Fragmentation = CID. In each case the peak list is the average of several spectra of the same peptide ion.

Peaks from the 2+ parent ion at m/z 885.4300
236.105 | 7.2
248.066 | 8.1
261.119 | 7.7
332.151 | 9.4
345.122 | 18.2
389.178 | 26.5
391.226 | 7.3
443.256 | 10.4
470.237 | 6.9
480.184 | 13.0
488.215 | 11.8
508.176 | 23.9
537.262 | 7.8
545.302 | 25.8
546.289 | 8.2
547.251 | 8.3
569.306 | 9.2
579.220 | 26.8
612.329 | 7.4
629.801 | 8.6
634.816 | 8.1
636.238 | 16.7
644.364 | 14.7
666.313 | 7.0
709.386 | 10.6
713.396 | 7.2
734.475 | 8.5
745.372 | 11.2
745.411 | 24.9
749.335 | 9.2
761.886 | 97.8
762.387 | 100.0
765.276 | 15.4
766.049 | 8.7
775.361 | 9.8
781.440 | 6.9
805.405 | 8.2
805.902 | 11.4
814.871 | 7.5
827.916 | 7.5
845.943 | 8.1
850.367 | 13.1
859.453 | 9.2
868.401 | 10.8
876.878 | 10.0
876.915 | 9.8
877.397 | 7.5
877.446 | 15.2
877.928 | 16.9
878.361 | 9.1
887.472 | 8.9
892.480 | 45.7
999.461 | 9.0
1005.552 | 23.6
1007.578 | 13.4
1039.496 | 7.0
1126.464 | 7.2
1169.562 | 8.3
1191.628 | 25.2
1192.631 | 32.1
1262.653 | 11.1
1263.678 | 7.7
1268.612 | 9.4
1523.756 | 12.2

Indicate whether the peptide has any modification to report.
Yes, list carbamidomethylation on C1.

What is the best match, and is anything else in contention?
- C[Carbamidomethyl]SPYAGELFTVTTAPR - 99%

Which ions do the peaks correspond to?
y14(2+) iso1: 762.39
y14(2+): 761.89
y8: 892.48
y11 iso1: 1192.63
b5: 579.22
internal PYAG: 389.18
y5: 545.30
y11: 1191.63
y7: 745.41
b4: 508.18
y9: 1005.55
b3: 345.12
b6: 636.24
b7: 765.28
y6: 644.36
a8: 850.37
a4: 480.18
y15(2+) iso1: 805.90
y12: 1262.65
parent-NH3(2+): 876.92
internal PYA: 332.15
b8: 878.36
y15(2+): 805.41
b2: 248.07
internal PY: 261.12
b10: 1126.46

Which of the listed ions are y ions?
y5, y6, y7, y8, y9, y11, y12, y14 and y15.

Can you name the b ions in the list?
b2, b3, b4, b5, b6, b7, b8 and b10.